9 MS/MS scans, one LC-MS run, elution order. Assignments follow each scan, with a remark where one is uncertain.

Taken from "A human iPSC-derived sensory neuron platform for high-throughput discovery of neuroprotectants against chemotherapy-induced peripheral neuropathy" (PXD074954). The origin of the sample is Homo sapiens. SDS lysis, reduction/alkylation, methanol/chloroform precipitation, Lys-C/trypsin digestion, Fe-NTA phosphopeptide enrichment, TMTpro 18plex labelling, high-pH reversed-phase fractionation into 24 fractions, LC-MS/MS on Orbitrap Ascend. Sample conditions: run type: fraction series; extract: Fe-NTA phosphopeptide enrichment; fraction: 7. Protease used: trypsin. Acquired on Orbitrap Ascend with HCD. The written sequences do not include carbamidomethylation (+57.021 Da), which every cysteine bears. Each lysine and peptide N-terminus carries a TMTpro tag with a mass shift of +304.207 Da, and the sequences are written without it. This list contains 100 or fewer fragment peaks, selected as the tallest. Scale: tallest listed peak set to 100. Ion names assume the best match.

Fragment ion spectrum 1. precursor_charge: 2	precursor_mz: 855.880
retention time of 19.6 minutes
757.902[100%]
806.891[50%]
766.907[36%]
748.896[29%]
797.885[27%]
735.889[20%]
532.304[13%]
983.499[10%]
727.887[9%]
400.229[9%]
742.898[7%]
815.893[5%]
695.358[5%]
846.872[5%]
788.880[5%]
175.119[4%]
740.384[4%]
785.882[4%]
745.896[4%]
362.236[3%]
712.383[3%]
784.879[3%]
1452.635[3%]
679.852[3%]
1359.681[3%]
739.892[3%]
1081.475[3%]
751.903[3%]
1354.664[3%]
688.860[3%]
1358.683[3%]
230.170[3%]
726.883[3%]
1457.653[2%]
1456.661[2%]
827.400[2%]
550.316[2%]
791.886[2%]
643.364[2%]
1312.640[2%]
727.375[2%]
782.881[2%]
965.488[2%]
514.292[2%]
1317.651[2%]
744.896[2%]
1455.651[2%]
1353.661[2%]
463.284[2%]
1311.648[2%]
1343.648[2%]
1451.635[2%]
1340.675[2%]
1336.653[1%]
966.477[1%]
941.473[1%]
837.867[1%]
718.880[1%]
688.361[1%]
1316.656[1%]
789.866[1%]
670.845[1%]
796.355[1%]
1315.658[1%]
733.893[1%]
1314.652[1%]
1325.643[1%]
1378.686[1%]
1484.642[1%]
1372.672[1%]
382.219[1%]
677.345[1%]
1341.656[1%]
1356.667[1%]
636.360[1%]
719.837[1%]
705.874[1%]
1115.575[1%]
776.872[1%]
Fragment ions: y1 +R (175.119); y3 +PQ (400.229); y5 +SR (643.364); y9 (1081.475); b1 +G (362.236); b2 +T (463.284); y3-H2O (382.219); y6-H3PO4 (712.383); y9-H3PO4 (983.499); b3-H3PO4 (532.304); b5-H2O (796.355); b11-H3PO4++ (719.837); precursor-H3PO4++ (806.891); precursor-H2O++ (846.872)
Possible peptides:
1) GTS(+79.97)PSSS(+79.97)SRPQR, 0.50
2) GTS(+79.97)PS(+79.97)SSSRPQR, 0.25
3) GTS(+79.97)PSS(+79.97)SSRPQR, 0.15
4) GTS(+79.97)PSSSS(+79.97)RPQR, 0.05
These differ only in where the modification sits.
Species: Homo sapiens; Neutral mass: 1709.745 Da

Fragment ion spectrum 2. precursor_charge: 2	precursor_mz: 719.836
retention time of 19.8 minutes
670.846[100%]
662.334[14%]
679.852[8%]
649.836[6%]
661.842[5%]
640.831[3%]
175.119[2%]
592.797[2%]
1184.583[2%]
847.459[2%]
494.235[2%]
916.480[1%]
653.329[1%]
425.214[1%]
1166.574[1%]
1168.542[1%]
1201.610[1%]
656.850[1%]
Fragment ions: y1 +R (175.119); y3 +YS (425.214); b4 (847.459); y4-H3PO4 (494.235); b5-H3PO4 (916.480); b7-H3PO4 (1166.574); precursor-H3PO4++ (670.846)
Possible peptides:
1) QREES(+79.97)YSR, 0.90
PTMs: phosphorylation on S5; Formula: C50[13C]7H93N16[15N]2O23P; Species: Homo sapiens; Neutral mass: 1437.657 Da

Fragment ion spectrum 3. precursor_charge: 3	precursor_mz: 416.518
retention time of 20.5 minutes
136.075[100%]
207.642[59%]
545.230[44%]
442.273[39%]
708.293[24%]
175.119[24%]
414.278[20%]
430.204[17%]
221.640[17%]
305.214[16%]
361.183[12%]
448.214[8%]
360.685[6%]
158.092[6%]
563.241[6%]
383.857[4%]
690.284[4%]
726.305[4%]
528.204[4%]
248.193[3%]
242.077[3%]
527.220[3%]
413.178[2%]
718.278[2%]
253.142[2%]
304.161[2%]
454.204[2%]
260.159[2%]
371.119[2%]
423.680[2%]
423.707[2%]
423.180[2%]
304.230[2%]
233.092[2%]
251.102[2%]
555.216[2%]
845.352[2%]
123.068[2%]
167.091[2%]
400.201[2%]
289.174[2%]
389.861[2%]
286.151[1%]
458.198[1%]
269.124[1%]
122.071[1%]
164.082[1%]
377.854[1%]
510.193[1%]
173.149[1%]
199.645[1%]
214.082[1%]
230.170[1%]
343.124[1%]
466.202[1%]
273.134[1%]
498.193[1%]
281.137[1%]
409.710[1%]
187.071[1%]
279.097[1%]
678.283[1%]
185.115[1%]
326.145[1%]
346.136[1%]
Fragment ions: y1 +R (175.119); y2 +E (304.161); y3 +G (361.183); b1 +H (442.273); b1++ (221.640); b3++ +YD (360.685); y1-NH3 (158.092); y2-H2O (286.151); y4-H3PO4 (430.204); y5-H3PO4 (545.230); y6-H3PO4 (708.293); b5-H3PO4++ (423.707); a1 (414.278); precursor-H3PO4+++ (383.857); internal-GE (187.071); internal-YD-CO (251.102); internal-YD (279.097); Y immonium (136.075); tag ion (305.214)
Possible peptides:
1) HYDS(+79.97)GER, 0.99
PTMs: phosphorylation on S4; Formula: C43[13C]7H76N13[15N]2O20P; Species: Homo sapiens; Neutral mass: 1246.532 Da

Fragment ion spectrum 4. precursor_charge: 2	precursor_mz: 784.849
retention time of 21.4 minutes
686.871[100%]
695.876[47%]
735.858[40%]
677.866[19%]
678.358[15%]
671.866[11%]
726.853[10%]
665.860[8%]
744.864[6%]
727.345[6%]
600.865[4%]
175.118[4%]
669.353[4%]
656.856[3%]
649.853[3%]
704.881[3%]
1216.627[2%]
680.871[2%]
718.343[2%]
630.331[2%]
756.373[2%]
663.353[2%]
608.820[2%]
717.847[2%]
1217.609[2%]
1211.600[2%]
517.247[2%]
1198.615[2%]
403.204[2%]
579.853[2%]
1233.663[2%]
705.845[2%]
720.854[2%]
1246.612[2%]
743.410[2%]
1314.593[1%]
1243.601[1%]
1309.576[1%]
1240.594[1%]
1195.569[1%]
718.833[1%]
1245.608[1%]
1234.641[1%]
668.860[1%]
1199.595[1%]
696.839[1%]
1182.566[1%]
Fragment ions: y1 +R (175.118); y4 +GGN (403.204); y5 +N (517.247); y6 +L (630.331); y8-H3PO4 (756.373); b9-H3PO4 (1182.566); precursor-H3PO4++ (735.858)
Possible peptides:
1) S(+79.97)SRGS(+79.97)LNGGNR, 0.65
2) SS(+79.97)RGS(+79.97)LNGGNR, 0.25
3) S(+79.97)S(+79.97)RGSLNGGNR, 0.10
These differ only in where the modification sits.
Species: Homo sapiens; Neutral mass: 1567.683 Da

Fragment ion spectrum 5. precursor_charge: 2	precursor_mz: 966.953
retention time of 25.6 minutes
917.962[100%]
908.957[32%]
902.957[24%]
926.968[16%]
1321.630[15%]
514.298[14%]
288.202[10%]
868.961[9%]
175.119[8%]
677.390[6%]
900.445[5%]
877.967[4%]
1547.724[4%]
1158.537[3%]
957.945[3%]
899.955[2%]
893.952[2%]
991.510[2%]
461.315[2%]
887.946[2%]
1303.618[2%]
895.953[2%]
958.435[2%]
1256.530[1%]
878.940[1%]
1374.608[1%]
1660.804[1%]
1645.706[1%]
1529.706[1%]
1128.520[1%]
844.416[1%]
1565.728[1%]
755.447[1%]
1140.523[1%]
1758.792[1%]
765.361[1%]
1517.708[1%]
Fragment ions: y1 +R (175.119); y2 +I (288.202); y4 +PE (514.298); b1 +R (461.315); b3 +TD (677.390); b6 +ANE (991.510); b12 (1645.706); b13 +I (1758.792); y8-H3PO4 (844.416); y11-H3PO4 (1158.537); y13-H3PO4 (1374.608); b10-H3PO4 (1321.630); b12-H3PO4 (1547.724); b13-H3PO4 (1660.804); precursor-H3PO4++ (917.962); precursor-H2O++ (957.945); precursor-NH3++ (958.435)
Possible peptides:
1) RTDANESSSS(+79.97)PEIR, 0.70
2) RTDANES(+79.97)SSSPEIR, 0.05
3) RTDANESS(+79.97)SSPEIR, 0.05
These differ only in where the modification sits.
Species: Homo sapiens; Neutral mass: 1931.891 Da

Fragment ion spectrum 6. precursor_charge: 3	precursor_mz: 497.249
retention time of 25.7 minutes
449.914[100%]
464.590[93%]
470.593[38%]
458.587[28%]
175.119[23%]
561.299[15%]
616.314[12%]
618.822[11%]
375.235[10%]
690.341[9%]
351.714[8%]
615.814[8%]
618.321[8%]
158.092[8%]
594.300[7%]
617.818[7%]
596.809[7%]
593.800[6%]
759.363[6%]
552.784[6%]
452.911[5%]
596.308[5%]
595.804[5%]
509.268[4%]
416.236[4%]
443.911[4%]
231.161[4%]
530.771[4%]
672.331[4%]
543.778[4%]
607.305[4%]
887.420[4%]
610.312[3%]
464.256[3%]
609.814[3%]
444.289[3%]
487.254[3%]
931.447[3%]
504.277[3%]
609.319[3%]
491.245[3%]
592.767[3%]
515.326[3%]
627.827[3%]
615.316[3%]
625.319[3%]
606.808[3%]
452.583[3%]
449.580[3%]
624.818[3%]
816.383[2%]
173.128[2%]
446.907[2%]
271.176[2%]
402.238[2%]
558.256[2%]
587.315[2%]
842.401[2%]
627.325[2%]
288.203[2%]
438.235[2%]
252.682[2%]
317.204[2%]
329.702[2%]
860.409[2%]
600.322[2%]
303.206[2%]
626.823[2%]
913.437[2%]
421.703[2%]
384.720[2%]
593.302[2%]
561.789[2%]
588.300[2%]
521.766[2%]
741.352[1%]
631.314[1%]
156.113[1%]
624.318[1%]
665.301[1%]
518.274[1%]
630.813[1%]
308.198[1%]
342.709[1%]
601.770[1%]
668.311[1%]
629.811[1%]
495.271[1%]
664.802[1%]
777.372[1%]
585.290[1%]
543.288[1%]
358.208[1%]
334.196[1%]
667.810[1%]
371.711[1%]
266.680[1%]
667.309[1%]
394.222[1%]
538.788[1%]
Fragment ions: y1 +R (175.119); y2 +L (288.203); y3 +S (375.235); y4 +E (504.277); y5 +G (561.299); y6 +E (690.341); b1++ +R (231.161); b2++ +A (266.680); b3++ +T (317.204); b7++ (558.256); b8++ +S (601.770); y1-NH3 (158.092); y2-NH3 (271.176); y3-NH3 (358.208); y4-NH3 (487.254); y5-H2O (543.288); y6-H2O (672.331); y7-H3PO4 (759.363); y8-H3PO4 (860.409); y9-H3PO4 (931.447); b2-NH3 (515.326); b3-H2O++ (308.198); b4-H3PO4++ (351.714); b5-H3PO4++ (416.236); b7-H3PO4++ (509.268); b8-H3PO4++ (552.784); b8-H2O++ (592.767); precursor-H3PO4+++ (464.590); precursor-H2O+++ (491.245)
Possible peptides:
1) RATS(+79.97)EGESLR, 0.55
2) RAT(+79.97)SEGESLR, 0.45
These differ only in where the modification sits.
Species: Homo sapiens; Neutral mass: 1488.725 Da

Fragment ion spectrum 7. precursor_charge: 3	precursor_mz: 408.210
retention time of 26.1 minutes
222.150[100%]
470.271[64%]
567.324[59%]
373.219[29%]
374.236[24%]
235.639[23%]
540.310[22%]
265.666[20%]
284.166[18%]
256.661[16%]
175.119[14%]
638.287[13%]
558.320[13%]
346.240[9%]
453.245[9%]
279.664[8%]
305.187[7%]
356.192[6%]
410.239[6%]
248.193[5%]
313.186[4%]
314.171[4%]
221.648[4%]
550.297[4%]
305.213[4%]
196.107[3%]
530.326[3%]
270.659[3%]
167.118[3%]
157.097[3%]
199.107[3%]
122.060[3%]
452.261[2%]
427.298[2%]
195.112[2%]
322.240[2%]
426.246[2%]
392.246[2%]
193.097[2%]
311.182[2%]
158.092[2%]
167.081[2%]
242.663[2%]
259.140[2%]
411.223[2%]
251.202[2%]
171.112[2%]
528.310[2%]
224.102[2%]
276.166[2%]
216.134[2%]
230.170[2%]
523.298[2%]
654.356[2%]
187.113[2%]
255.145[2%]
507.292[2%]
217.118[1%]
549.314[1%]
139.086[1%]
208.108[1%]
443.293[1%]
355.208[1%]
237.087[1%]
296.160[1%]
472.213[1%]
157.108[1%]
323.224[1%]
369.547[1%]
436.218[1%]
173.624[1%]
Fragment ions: y1 +R (175.119); y2 +T (276.166); y3 +P (373.219); y3++ (187.113); y4 +P (470.271); y4++ (235.639); y5 +P (567.324); y5++ (284.166); y6 +S (654.356); b1 +S(+79.97) (472.213); y1-H2O (157.108); y1-NH3 (158.092); y2-NH3 (259.140); y3-H2O (355.208); y3-NH3 (356.192); y4-H2O (452.261); y4-NH3 (453.245); y5-H2O (549.314); y5-NH3 (550.297); b3-H3PO4 (558.320); b3-H2O (638.287); internal-PP-CO (167.118); internal-PT-CO (171.112); internal-PP (195.112); internal-PT (199.107); internal-PPT (296.160); tag ion (305.213)
Possible peptides:
1) S(+79.97)PSPPPTR, 0.95
PTMs: phosphorylation on S1; Formula: C44[13C]7H85N12[15N]2O18P; Species: Homo sapiens; Neutral mass: 1221.608 Da

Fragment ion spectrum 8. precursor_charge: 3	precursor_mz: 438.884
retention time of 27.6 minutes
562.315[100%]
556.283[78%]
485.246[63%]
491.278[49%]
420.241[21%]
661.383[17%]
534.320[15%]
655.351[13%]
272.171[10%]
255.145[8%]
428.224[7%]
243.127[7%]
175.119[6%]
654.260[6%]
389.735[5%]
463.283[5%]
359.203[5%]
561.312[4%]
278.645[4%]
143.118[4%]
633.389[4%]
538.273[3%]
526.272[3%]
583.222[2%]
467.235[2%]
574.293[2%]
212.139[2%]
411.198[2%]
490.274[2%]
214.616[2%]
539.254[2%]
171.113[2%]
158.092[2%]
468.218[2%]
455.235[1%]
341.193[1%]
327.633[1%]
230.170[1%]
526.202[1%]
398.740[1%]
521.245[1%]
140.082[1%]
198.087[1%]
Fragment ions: y1 +R (175.119); y2 +P (272.171); y3 +S (359.203); y4 +S(+79.97) (526.202); y5 +G (583.222); y6 +A (654.260); y6++ (327.633); b1 +D (420.241); b2 +A (491.278); b3 +A (562.315); b4 +V (661.383); y1-NH3 (158.092); y2-NH3 (255.145); y3-H2O (341.193); y4-H3PO4 (428.224); y4-H3PO4++ (214.616); y5-H3PO4 (485.246); y5-H3PO4++ (243.127); y6-H3PO4 (556.283); y6-H3PO4++ (278.645); y7-H3PO4 (655.351); a2 (463.283); a3 (534.320); a4 (633.389); internal-AV-CO (143.118); internal-AV (171.113)
Possible peptides:
1) DAAVAGS(+79.97)SPR, 0.90
2) DAAVAGSS(+79.97)PR, 0.05
These differ only in where the modification sits.
PTMs: phosphorylation on S7; Formula: C45[13C]7H89N14[15N]2O21P; Species: Homo sapiens; Neutral mass: 1313.630 Da

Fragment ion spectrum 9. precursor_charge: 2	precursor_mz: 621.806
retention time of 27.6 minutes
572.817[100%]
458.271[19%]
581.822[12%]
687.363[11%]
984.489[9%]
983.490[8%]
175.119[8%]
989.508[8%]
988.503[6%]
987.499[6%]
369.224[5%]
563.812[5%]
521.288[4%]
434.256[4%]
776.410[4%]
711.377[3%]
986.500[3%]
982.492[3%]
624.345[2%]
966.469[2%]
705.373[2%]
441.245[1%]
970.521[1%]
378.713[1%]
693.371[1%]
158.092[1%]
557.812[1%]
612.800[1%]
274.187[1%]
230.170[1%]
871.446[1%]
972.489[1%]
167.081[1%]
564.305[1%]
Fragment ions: y1 +R (175.119); y2 +V (274.187); y4 +PS (458.271); b1 +E (434.256); b2 +S (521.288); y1-NH3 (158.092); y4-NH3 (441.245); y6-H3PO4 (624.345); y7-H3PO4 (711.377); b4-H3PO4 (687.363); b6-H3PO4 (871.446); b7-H3PO4 (970.521); precursor-H3PO4++ (572.817); precursor-H2O++ (612.800)
Possible peptides:
1) ESPS(+79.97)PSVR, 0.98
PTMs: phosphorylation on S4; Formula: C43[13C]7H85N12[15N]2O20P; Species: Homo sapiens; Neutral mass: 1241.597 Da